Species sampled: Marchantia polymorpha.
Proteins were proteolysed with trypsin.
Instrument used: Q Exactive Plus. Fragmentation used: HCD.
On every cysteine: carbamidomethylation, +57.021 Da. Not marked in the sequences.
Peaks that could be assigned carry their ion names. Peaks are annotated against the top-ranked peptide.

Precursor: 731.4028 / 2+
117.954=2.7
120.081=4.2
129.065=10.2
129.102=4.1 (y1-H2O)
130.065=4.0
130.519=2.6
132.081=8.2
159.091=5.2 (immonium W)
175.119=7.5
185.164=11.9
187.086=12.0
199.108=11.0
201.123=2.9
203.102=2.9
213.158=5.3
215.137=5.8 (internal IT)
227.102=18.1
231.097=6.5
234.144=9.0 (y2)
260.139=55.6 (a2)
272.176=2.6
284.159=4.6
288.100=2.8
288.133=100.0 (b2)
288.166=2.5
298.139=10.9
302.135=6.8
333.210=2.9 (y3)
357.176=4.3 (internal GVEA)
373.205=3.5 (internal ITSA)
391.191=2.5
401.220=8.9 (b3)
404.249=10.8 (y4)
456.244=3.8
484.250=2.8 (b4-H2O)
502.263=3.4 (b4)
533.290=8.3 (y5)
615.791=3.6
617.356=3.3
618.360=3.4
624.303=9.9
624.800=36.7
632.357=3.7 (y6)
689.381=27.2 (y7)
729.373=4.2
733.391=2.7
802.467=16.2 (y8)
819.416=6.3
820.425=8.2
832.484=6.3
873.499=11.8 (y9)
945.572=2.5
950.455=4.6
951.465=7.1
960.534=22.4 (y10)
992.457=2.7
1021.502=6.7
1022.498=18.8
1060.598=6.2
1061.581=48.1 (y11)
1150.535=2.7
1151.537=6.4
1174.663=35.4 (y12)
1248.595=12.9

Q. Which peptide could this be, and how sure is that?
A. TWITSALGVEAVSK, probability 99%

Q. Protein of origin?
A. Glucose-6-phosphate isomerase (AXG93_4893s1020, A0A176WKM1), residues 306 to 319; it is shared, with other genes numbering 1.

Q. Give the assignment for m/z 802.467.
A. At m/z 802.467 the ion is y8, which denotes the last 8 residues (LGVEAVSK), charge 1+.